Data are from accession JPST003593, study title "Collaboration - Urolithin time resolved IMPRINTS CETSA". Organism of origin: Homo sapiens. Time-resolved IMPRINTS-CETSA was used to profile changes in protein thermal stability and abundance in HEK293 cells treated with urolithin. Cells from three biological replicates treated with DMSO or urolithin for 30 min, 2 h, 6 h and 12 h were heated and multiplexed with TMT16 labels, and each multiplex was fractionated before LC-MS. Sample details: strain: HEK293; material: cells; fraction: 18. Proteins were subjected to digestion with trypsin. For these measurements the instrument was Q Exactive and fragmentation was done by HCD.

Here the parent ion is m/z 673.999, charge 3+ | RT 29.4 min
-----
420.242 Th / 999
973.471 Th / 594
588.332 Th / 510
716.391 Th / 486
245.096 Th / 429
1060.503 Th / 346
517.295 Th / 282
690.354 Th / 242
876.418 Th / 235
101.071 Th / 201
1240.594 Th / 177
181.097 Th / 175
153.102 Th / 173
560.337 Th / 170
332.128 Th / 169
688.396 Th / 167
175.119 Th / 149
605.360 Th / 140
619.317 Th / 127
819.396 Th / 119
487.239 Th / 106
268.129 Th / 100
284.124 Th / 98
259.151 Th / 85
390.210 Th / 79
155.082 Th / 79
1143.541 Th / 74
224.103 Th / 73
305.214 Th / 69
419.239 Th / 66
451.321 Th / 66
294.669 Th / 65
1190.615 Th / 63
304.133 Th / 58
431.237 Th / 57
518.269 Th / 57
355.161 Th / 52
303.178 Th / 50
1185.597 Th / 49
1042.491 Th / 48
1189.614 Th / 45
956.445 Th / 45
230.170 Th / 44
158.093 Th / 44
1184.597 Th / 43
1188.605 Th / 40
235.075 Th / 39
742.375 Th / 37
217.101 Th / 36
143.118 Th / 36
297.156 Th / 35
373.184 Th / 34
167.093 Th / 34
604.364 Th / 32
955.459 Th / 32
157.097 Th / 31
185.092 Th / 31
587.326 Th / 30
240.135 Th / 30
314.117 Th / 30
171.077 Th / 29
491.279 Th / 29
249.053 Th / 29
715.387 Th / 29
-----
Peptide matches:
- [+304.2071]-DPAQPM[+15.9949]SPGEATQSGAR: 0.99
Modifications: a TMTpro tag on the N-terminus and oxidation on M6
Chemical formula: C76[13C]7H135N23[15N]2O31S
Explained intensity: 80%
Bonds covered: 14 of 16
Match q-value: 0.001
Annotated peaks: 101.07 -> Q immonium; 155.08 -> PG internal; 157.10 -> SP-CO internal; 158.09 -> y1-NH3; 175.12 -> y1; 185.09 -> SP internal; 217.10 -> PM[+15.9949]-CO internal; 235.08 -> M[+15.9949]S internal; 245.10 -> PM[+15.9949] internal; 284.12 -> PGE internal; 297.16 -> PAQ internal; 303.18 -> y3; 305.21 -> tag ion; 314.12 -> PM[+15.9949]S-H2O internal; 332.13 -> PM[+15.9949]S internal; 355.16 -> PGEA internal; 373.18 -> y4-NH3; 390.21 -> y4; 420.24 -> b1; 487.24 -> y10++; 517.30 -> b2; 518.27 -> y5; 560.34 -> a3; 588.33 -> b3; 619.32 -> y6; 688.40 -> a4; 690.35 -> y7; 716.39 -> b4; 819.40 -> y8; 876.42 -> y9; 955.46 -> y10-H2O; 956.45 -> y10-NH3; 973.47 -> y10; 1042.49 -> y11-H2O; 1060.50 -> y11; 1143.54 -> y12-CH4SO; 1240.59 -> y13-CH4SO